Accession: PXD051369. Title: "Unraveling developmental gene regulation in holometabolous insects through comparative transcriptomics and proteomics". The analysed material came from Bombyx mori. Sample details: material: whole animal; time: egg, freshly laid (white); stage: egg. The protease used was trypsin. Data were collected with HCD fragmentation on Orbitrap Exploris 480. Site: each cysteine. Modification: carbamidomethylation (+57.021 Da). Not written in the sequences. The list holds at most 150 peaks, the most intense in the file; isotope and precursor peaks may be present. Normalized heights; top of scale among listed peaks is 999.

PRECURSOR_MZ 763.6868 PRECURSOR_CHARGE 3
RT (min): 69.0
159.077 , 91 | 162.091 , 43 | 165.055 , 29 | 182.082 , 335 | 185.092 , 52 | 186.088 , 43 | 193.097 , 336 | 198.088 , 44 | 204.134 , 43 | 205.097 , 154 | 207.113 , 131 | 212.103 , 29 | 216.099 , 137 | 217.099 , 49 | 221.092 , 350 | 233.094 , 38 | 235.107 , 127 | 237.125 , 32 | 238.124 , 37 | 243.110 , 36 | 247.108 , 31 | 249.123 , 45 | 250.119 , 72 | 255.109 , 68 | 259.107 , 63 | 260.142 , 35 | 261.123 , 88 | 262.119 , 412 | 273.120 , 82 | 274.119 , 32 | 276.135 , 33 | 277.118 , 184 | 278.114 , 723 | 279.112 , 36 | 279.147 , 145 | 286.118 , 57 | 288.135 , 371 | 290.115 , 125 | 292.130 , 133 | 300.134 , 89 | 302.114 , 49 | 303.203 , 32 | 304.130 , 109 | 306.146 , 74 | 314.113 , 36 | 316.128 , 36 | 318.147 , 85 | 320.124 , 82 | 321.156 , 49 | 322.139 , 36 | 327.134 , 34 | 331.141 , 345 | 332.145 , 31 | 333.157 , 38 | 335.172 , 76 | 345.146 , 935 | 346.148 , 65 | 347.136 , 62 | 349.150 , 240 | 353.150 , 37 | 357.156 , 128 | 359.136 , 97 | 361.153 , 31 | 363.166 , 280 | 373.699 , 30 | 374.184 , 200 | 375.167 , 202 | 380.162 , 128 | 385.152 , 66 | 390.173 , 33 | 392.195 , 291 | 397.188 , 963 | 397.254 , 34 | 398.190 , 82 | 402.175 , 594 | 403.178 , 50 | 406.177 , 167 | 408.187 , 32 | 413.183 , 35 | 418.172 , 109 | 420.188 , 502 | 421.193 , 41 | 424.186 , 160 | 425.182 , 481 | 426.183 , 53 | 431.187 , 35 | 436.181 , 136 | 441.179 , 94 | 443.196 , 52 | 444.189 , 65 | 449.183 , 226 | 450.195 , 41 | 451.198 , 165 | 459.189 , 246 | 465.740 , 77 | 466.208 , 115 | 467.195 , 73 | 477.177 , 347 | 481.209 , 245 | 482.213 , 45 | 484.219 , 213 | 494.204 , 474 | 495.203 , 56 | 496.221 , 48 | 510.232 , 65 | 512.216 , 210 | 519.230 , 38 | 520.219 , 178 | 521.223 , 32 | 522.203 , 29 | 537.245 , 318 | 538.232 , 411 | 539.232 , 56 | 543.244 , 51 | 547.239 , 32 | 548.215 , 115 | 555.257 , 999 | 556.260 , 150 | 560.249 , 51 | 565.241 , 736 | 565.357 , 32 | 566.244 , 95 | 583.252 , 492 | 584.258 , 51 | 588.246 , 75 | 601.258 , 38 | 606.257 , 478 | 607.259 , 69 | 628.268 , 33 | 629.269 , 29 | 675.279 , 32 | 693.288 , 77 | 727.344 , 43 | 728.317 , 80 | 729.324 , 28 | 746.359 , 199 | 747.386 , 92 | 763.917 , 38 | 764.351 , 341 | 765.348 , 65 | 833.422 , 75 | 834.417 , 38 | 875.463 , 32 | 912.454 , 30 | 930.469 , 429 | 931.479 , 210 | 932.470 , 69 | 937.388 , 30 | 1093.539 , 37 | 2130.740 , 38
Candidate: FSSQSQSTGGQTYPSPW[Dioxidation]QVGK (confidence 25%)
Measured neutral mass: 2288.039 Da
Fragment annotation: 204.134 is y2, 207.113 is a2, 217.099 is b2-H2O, 235.107 is b2, 303.203 is y3, 304.130 is b3-H2O, 322.139 is b3, 373.699 is y6++, 450.195 is b4, 465.740 is y8++, 519.230 is b5-H2O, 833.422 is y7, 834.417 is y7 iso1, 912.454 is y8-H2O, 930.469 is y8, 931.479 is y8 iso1, 1093.539 is y9